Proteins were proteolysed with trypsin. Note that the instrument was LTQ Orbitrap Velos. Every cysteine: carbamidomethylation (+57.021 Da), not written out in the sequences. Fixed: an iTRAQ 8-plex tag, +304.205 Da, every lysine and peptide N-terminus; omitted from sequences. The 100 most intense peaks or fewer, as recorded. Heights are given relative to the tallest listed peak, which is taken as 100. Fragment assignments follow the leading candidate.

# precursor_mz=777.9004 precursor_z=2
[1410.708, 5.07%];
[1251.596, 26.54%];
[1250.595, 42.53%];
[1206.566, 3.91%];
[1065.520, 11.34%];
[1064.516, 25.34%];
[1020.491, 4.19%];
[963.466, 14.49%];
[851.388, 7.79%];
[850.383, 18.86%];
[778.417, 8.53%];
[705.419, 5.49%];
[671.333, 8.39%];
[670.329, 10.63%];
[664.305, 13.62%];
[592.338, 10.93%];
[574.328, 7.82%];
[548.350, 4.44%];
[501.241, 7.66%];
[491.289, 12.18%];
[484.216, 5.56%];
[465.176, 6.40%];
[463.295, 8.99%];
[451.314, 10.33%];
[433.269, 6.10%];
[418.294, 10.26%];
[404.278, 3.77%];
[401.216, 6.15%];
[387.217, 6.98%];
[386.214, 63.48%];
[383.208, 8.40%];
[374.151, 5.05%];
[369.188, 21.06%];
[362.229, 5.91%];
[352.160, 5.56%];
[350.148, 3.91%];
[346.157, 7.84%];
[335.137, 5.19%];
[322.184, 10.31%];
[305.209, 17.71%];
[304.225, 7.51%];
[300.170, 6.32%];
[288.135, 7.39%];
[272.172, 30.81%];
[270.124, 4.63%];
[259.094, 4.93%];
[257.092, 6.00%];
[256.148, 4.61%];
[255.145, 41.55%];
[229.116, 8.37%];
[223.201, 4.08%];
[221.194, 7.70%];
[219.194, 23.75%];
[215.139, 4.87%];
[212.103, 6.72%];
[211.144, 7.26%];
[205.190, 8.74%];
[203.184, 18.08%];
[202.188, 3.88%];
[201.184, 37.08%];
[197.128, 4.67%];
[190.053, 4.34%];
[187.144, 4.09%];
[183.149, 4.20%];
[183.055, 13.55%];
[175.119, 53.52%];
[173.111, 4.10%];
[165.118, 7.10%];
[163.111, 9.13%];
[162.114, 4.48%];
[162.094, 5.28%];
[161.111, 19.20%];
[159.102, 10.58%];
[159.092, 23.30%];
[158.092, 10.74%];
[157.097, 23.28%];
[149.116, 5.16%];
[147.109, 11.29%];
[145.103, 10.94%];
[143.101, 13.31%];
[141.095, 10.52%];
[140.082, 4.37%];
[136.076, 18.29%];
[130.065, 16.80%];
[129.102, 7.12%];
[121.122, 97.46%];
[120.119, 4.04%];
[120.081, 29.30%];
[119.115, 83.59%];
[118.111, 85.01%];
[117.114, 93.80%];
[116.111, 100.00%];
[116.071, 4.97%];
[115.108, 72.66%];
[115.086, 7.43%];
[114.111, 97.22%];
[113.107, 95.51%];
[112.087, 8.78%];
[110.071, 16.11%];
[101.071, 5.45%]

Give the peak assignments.
112.087  imm R-NH3
113.107  reporter
114.111  reporter
115.108  reporter
116.111  reporter
117.114  reporter
118.111  reporter
119.115  reporter
120.119  reporter
121.122  reporter
136.076  imm Y
158.092  y1-NH3
159.092  imm W
175.119  y1
255.145  y2-NH3
256.148  y2-NH3 13C
272.172  y2
369.188  y3-NH3
383.208  int TIW-H2O
386.214  y3
387.217  y3 13C
401.216  int TIW
463.295  a1
465.176  int WYD
484.216  y4-NH3
491.289  b1
501.241  y4
574.328  b2-H2O
592.338  b2
664.305  y5
705.419  b3
850.383  y6
851.388  y6 13C
963.466  y7
1064.516  y8
1065.520  y8 13C

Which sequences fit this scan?
* WTIWYDNPR (0.99)

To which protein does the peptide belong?
Eukaryotic translation initiation factor 4E (PTTT1_LOCUS26064, A0A8J9TNH2), residues 5 to 13.

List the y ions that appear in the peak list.
y1, y2, y3, y4, y5, y6, y7 and y8.

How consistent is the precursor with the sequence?
Expected m/z 777.9040; deviation -4.6 ppm.

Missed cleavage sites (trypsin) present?
No missed cleavages.